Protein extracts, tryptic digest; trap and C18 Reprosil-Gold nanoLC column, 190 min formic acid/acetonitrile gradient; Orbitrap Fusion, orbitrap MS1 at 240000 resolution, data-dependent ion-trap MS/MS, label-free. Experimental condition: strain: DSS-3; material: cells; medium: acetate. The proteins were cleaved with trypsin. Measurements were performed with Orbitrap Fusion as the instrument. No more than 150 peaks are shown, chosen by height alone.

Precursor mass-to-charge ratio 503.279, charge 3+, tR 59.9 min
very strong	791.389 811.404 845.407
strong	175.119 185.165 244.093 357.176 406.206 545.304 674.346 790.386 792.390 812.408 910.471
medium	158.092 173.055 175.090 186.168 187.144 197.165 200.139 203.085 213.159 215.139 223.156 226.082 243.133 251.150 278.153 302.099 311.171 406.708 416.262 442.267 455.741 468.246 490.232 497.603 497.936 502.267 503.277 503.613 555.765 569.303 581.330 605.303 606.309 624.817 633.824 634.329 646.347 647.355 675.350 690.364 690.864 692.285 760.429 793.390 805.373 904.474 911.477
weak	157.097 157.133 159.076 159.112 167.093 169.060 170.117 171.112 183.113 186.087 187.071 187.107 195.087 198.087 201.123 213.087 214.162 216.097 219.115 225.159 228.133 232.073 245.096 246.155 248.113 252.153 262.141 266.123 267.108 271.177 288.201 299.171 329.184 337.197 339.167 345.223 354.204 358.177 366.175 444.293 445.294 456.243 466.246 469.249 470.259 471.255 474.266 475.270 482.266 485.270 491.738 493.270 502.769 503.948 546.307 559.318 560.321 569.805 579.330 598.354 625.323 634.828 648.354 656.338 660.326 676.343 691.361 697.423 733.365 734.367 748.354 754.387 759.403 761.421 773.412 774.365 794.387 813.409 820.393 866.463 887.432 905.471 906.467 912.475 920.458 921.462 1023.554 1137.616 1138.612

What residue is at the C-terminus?
Arginine, i.e. R.

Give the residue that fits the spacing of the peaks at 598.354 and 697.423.
The gap equals 99.069 and corresponds to valine (V), which has a residue mass of 99.068.

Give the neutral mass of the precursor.
In daltons, 1506.815, from (m/z − 1.00728) × 3.

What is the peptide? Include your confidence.
KLENIVHEEQIR
Certainty: very strong

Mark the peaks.
175.119 [y1], 288.201 [y2], 416.262 [y3], 545.304 [y4], 674.346 [y5], 811.404 [y6], 406.206 [y6++], 910.471 [y7], 455.741 [y7++], 1023.554 [y8], 569.303 [y9++], 633.824 [y10++], 690.364 [y11++], 485.270 [b4], 598.354 [b5], 697.423 [b6], 482.266 [b8++], 158.092 [y1-NH3], 271.177 [y2-NH3], 656.338 [y5-H2O], 624.817 [y10-H2O++], 225.159 [b2-NH3], 354.204 [b3-NH3], 468.246 [b4-NH3], 581.330 [b5-NH3], 497.603 [precursor-NH3+++], 503.277 [precursor+++], 339.167 [internal LEN-H2O], 357.176 [internal LEN], 366.175 [internal VHE], 456.243 [internal ENIV], 470.259 [internal LENI], 358.177 [internal LEN iso1], 406.708 [y6++ iso1], 469.249 [b4-NH3 iso1], 497.936 [precursor-NH3+++ iso1], 503.613 [precursor+++ iso1], 503.948 [precursor+++ iso2], 546.307 [y4 iso1], 569.805 [y9++ iso1], 625.323 [y10-H2O++ iso1], 634.329 [y10++ iso1], 634.828 [y10++ iso2], 675.350 [y5 iso1], 690.864 [y11++ iso1], 691.361 [y11++ iso2], 812.408 [y6 iso1], 813.409 [y6 iso2], 911.477 [y7 iso1], 912.475 [y7 iso2]

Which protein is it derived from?
Proline--tRNA ligase (proS, Q5LUD3, Ruegeria pomeroyi), residues 52 to 63.